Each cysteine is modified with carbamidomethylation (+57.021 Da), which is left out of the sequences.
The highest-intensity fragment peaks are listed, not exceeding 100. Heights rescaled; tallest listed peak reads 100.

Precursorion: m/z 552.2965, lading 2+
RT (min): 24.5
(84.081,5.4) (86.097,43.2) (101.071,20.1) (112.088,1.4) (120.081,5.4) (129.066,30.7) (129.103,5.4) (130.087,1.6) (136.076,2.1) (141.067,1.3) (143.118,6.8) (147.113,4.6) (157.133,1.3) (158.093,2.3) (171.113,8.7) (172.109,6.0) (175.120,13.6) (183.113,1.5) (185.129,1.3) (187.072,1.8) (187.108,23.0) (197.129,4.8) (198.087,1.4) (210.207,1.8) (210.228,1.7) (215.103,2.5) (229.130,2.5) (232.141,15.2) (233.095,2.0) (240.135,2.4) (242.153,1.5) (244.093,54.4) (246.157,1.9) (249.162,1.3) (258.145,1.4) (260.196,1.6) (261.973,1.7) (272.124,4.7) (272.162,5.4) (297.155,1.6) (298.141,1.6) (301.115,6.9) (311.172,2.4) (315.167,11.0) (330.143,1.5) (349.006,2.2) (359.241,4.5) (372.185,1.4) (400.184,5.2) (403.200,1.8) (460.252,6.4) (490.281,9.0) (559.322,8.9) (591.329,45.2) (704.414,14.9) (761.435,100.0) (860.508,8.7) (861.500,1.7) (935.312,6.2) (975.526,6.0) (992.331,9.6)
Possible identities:
1. GADVGITMIAR, confident, 99%
Mods: none
Elemental formula: C46H82N14O15S
Theoretical neutral mass: 1102.5805 Da
Precursor mass error: -1.8 ppm
Intensity explained: 77%
Bond coverage: 9 of 10
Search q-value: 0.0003
Residues whose order the peaks leave open: G1-A2
Assignments: imm L/I (86.097), a(2)+ (101.071), imm R-NH3 (112.088), b(2)+ (129.066), internal GI-CO (143.118), internal IA-CO (157.133), y(1)-NH3+ (158.093), internal GI (171.113), y(1)+ (175.120), internal IA (185.129), internal AD (187.072), internal DV-CO (187.108), internal DV (215.103), y(2)-NH3+ (229.130), internal TM (233.095), b(3)+ (244.093), y(2)+ (246.157), internal DVG (272.124), internal GIT (272.162), y(3)+ (359.241), b(5)+ (400.184), internal GITM (403.200), y(4)+ (490.281), y(5)+ (591.329), y(6)+ (704.414), y(7)+ (761.435), y(8)+ (860.508), y(9)+ (975.526)

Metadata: The enzyme used for digestion was trypsin. These are HCD spectra acquired on Q Exactive.